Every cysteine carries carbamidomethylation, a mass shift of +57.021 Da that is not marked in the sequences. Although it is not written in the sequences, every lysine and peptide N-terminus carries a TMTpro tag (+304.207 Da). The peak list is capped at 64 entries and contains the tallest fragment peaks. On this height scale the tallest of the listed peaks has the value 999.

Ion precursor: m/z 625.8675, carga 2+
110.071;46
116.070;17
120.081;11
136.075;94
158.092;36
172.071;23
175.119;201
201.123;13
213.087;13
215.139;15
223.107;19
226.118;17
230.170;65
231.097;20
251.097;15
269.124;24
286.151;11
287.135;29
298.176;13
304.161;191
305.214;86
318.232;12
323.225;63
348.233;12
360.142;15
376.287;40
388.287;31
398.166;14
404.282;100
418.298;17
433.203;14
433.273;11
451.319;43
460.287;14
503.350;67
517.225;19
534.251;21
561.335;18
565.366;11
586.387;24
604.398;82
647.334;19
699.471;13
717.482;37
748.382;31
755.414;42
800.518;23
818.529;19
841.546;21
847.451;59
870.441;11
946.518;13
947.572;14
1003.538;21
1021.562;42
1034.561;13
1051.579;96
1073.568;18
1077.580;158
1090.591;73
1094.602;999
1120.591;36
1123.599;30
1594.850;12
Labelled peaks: 175.119 y1; 304.161 y2; 433.203 y3; 534.251 y4; 647.334 y5; 748.382 y6; 847.451 y7; 404.282 b1; 503.350 b2; 604.398 b3; 717.482 b4; 818.529 b5; 947.572 b6; 158.092 y1-17; 286.151 y2-18; 287.135 y2-17; 517.225 y4-17; 586.387 b3-18; 699.471 b4-18; 800.518 b5-18; 376.287 a1; 360.142 internal-TEE; 305.214 whole tag
Best match: VVTLTEER
How sure: 99%
Next best: -
PTMs: only the fixed ones
Elemental formula: C48[13C]7H96N12[15N]2O18
Error: +0.2 ppm
Cleavages seen: 7 of 7
Taxon: Mus musculus
Neutral mass: 1249.720 Da

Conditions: The sample originates from Mus musculus. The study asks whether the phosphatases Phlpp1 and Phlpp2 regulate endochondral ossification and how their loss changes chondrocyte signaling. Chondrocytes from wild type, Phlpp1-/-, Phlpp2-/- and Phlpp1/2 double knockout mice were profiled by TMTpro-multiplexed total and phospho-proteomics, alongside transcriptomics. Experimental condition: material: chondrocytes; extract: total protein (unenriched); fraction: 01. The proteins underwent trypsin digestion. The instrument used was Orbitrap Fusion Lumos.